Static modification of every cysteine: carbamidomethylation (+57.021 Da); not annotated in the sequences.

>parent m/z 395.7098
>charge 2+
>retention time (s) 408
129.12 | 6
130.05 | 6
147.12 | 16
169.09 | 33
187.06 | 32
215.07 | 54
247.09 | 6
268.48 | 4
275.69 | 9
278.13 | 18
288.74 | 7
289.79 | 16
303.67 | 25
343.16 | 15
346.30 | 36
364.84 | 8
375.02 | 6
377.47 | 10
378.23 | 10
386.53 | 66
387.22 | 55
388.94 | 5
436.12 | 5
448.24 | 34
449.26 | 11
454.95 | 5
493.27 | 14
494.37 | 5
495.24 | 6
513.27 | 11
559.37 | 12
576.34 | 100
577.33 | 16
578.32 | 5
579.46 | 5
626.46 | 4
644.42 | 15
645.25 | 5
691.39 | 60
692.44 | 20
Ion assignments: 129.12 (y1-H2O) | 147.12 (y1) | 187.06 (a2) | 215.07 (b2) | 278.13 (y2) | 288.74 (y5^2+) | 343.16 (b3) | 346.30 (y6^2+) | 386.53 (p-H2O^2+) | 448.24 (y4) | 449.26 (y4 isotope) | 495.24 (b5-H2O) | 513.27 (b5) | 559.37 (y5-NH3) | 576.34 (y5) | 577.33 (y5 isotope) | 644.42 (b6) | 645.25 (b6 isotope) | 691.39 (y6) | 692.44 (y6 isotope)
ID: VDQGLMK
Confidence: 98%
Modifications: none
Molecular formula: C33H59N9O11S
Calculated monoisotopic mass: 789.4055 Da
Precursor error: -0.5 ppm
Explained intensity: 69%
Protein's organism: Trypanosoma brucei
Neutral mass: 789.405 Da
Order taken from the database: G4-L5

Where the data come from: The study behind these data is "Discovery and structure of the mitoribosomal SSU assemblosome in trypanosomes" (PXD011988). This one is from Trypanosoma brucei brucei TREU927. Reduction (TCEP), alkylation (iodoacetamide), Lys-C and trypsin digestion, Sep-Pak tC18 cleanup; LC-MS/MS on LTQ Orbitrap Elite, 120,000 resolution MS1, ion trap fragmentation. The sample: strain: TREU927; material: affinity-purified mitoribosomal small subunit assembly intermediate. The digest was prepared with trypsin. The measurements were made on LTQ Orbitrap Elite. MS2 resolution: low (0.5 m/z tolerance).